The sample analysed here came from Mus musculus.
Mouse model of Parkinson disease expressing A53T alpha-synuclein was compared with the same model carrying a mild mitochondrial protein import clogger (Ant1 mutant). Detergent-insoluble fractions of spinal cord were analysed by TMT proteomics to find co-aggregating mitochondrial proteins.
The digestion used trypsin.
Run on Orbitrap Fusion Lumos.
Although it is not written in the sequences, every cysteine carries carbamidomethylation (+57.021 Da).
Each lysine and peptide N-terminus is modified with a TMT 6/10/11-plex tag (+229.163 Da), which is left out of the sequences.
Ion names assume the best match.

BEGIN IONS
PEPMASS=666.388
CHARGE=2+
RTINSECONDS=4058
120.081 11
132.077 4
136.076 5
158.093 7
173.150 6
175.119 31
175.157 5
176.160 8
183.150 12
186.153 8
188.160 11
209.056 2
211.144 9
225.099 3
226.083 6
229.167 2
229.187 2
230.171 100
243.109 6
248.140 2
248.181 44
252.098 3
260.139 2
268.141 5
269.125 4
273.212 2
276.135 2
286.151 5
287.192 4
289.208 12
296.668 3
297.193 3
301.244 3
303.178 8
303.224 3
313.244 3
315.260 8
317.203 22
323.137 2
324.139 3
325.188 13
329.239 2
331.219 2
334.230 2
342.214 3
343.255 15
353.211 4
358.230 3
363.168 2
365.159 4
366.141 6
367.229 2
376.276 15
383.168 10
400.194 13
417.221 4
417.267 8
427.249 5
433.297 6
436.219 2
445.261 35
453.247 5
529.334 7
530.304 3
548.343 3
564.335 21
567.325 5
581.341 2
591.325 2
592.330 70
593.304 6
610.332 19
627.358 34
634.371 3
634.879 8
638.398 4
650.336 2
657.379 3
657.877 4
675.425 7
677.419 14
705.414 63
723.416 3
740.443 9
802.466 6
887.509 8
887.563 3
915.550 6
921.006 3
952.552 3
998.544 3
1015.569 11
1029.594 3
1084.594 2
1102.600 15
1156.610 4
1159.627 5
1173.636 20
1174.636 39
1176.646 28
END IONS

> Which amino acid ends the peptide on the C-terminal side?
Arginine, R.

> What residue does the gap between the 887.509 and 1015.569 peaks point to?
The spacing comes out at 128.060. That corresponds to glutamine (Q), residue mass 128.059.

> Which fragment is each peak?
{"120.081": "Imm-F", "158.093": "y1-NH3", "175.119": "y1", "183.150": "internal-LP-CO", "211.144": "internal-LP", "230.171": "cleaved tag", "243.109": "internal-NQ", "248.140": "internal-QF-CO", "276.135": "internal-QF", "286.151": "y2-NH3", "289.208": "a1", "303.178": "y2", "317.203": "b1", "325.188": "internal-PIN", "400.194": "y3-NH3", "417.221": "y3", "417.267": "a2", "427.249": "b2-H2O", "445.261": "b2", "453.247": "internal-PINQ", "530.304": "y4", "564.335": "a3", "592.330": "b3", "610.332": "y5-NH3", "627.358": "y5", "657.379": "p-H2O^2", "657.877": "p-NH3^2", "677.419": "a4", "705.414": "b4", "723.416": "y6-NH3", "740.443": "y6", "802.466": "b5", "887.509": "y7", "915.550": "b6", "998.544": "y8-NH3", "1015.569": "y8", "1029.594": "b7"}

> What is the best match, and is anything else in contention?
SQFLPINQR (prob. 99%)

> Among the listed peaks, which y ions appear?
y1, y2, y3, y4, y5, y6, y7 and y8.

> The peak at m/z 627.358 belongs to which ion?
m/z 627.358 is y5: the last 5 residues (PINQR), charge 1+.